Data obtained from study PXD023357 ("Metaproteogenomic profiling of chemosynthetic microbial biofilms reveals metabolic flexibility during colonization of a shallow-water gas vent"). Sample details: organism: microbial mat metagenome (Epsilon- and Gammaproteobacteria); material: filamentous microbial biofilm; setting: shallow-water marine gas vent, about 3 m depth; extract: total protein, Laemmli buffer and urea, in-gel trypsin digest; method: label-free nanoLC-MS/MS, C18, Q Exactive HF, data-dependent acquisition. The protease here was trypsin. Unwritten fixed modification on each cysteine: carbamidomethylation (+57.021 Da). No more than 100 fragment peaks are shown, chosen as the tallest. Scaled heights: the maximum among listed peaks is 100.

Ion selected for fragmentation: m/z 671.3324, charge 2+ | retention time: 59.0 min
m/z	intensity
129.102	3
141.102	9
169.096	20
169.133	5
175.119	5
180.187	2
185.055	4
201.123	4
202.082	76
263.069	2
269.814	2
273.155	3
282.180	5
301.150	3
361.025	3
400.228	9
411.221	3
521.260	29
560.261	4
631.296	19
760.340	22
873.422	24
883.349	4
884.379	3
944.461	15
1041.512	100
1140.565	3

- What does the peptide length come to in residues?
  Peptide length = 12 residues.

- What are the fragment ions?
  1041.512	y9
202.082	b2
521.260	y9++
873.422	y7
760.340	y6
169.096	internal PA
631.296	y5
944.461	y8
400.228	y3
141.102	internal PA-CO
282.180	internal PAL
175.119	y1
560.261	y4
185.055	b2-NH3
411.221	internal PALE
301.150	b3
273.155	a3

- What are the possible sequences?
  SNVPALEACPQR
Estimated probability: 0.99

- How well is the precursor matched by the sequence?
  From the calculated m/z, 671.3326, an error of -0.3 ppm follows.

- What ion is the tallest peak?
  The signal at m/z 1041.512 corresponds to y9, namely the last 9 residues (PALEACPQR), charge 1+.